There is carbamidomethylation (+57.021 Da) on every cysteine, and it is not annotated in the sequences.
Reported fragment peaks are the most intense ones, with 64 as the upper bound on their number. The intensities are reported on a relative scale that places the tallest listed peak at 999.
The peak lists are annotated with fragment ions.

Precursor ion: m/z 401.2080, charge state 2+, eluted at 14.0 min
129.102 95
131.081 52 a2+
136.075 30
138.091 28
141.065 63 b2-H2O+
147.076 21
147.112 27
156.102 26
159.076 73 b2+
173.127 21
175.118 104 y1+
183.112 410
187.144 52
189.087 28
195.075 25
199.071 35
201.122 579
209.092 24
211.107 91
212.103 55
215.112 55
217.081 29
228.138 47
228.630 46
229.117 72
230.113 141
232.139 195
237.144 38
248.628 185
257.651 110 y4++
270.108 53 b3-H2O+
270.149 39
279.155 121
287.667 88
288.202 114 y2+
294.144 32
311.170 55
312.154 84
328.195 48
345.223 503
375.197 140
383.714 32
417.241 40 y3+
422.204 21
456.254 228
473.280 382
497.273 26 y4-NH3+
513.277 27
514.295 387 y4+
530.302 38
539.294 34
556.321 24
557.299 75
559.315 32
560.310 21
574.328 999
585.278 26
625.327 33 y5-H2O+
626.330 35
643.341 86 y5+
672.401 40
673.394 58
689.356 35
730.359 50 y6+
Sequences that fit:
  ASEPELR	0.99
Modifications: none
Calculated mass: 800.4028 Da
Precursor mass error: -1.7 ppm
Matched intensity: 18%
Cleavages seen: 6 of 6
Measured neutral mass: 800.401 Da
Residues the ladder does not order: none

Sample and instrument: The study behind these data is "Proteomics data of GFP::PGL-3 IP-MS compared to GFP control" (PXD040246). The sample was prepared from Caenorhabditis elegans. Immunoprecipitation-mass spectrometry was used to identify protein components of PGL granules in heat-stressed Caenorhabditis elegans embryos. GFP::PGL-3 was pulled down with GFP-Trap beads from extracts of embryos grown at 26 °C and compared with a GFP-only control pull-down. Embryo extracts incubated with GFP-Trap beads, washed, boiled in SDS buffer, SDS-PAGE and in-gel digestion; nanoLC (C18, 73-min gradient) on Orbitrap Exploris 480 with FAIMS Pro (CV -45/-65), DDA, label-free quantification. Experimental condition: material: embryos; treatment: heat stress (26 °C); extract: GFP-Trap immunoprecipitation. Digest: trypsin. Mass spectrometer Orbitrap Exploris 480, fragmentation HCD.